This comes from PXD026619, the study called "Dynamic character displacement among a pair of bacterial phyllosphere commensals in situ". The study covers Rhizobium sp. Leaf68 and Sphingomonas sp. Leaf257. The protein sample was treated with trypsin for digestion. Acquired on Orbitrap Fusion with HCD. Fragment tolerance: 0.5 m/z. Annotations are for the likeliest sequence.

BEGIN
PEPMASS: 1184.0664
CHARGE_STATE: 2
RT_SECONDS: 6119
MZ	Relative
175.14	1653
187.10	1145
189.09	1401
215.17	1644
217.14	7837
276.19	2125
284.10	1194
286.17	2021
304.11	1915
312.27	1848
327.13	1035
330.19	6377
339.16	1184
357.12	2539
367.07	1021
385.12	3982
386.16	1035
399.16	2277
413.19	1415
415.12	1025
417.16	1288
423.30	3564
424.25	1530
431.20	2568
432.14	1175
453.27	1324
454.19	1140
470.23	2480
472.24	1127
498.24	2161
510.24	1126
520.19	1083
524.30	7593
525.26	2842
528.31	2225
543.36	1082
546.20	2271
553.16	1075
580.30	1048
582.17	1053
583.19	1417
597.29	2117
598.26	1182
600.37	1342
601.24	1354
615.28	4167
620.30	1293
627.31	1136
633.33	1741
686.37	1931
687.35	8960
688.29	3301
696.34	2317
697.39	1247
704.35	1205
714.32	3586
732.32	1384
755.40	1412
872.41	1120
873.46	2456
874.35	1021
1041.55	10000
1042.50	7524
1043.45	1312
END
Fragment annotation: y1 175.14, y2 276.19, y3 423.30, y4 524.30, y5 687.35, y6 873.46, y8 1041.55, b2 217.14, b3 330.19, b4 431.20, b5 546.20, b6 633.33, b7 732.32, b3-H2O 312.27, b4-H2O 413.19, b5-H2O 528.31, b6-H2O 615.28, b7-H2O 714.32, b9-H2O 872.41, a2 189.09, a7 704.35, y4 isotope 525.26, y5 isotope 688.29, y6 isotope 874.35, y8 isotope 1042.50
Rank 1: SEITDSVSAFSTTPAWYTFTR (almost certain, 99%)
PTMs: none
Formula: C107H155N25O36
Bond coverage: 13 of 20
Stretches of unproven order: S1-E2, S8-T13, P14-A15